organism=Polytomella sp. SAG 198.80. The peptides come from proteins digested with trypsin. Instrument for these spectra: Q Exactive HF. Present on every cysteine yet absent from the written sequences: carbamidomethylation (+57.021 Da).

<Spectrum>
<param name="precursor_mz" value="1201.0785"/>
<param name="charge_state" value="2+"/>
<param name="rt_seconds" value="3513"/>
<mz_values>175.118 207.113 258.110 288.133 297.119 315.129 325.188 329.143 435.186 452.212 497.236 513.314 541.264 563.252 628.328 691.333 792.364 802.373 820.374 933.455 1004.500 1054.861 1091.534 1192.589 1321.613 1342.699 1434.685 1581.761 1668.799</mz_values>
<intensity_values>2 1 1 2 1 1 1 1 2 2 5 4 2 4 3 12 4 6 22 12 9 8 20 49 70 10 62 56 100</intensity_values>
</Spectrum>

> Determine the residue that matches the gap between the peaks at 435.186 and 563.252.
Measured gap 128.066 versus residue mass 128.059: a match to glutamine (Q).

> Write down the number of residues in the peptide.
It has 22 residues.

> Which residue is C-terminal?
Arginine [R].

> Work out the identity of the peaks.
175.12 = y1+, 691.33 = y6+, 933.46 = y8+, 1004.50 = y9+, 1091.53 = y10+, 1192.59 = y11+, 1321.61 = y12+, 1434.69 = y13+, 1668.80 = y15+, 435.19 = b4+, 563.25 = b5+, 820.37 = b8+, 1581.76 = b15+, 288.13 = b3-H2O+, 802.37 = b8-H2O+, 207.11 = a2+, 297.12 = int. EQG-H2O, 315.13 = int. EQG, 329.14 = int. AEQ

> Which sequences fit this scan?
1. FSAEQGLSFIETSALESTNVDR (confidence 0.99)

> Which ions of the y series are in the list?
y1, y6, y8, y9, y10, y11, y12, y13 and y15.

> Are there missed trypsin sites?
Zero missed sites.

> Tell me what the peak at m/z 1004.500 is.
The peak at m/z 1004.500 is y9+: the last 9 residues (ALESTNVDR), charge 1+.

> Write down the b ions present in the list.
b4, b5, b8 and b15.